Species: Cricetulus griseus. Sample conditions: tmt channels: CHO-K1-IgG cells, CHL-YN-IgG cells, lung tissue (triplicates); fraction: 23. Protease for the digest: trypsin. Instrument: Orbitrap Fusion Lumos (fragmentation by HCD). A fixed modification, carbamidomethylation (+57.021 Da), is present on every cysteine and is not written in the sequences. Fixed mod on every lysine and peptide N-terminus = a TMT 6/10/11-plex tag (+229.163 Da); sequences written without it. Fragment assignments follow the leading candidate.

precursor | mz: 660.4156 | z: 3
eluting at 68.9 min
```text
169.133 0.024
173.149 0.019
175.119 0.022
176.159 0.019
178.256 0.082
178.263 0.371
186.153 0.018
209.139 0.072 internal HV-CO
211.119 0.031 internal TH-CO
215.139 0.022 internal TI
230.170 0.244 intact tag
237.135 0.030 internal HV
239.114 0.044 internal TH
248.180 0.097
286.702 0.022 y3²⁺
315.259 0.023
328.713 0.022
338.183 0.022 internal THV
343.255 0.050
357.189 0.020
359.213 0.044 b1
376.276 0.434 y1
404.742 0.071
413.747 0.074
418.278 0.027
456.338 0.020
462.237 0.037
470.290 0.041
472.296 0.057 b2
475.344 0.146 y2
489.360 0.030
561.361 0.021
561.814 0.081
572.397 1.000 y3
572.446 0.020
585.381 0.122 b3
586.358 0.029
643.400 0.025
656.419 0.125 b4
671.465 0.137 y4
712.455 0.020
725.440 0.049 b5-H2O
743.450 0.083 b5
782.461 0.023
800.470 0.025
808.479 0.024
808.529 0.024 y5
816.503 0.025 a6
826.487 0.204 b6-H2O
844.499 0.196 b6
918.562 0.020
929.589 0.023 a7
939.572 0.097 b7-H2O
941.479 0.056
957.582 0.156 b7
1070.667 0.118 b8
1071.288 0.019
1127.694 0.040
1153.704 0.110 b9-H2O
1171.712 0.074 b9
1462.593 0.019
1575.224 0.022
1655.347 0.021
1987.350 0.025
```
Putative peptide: ELLASTILTHVPVK, near certain
Mass error: +0.9 ppm
Cleavages seen: 13 of 13
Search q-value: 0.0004
Source protein: DNA-directed RNA polymerase subunit beta (Polr3b, G3HNW4)
Position in protein: 311-324
Order not shown by the fragments: none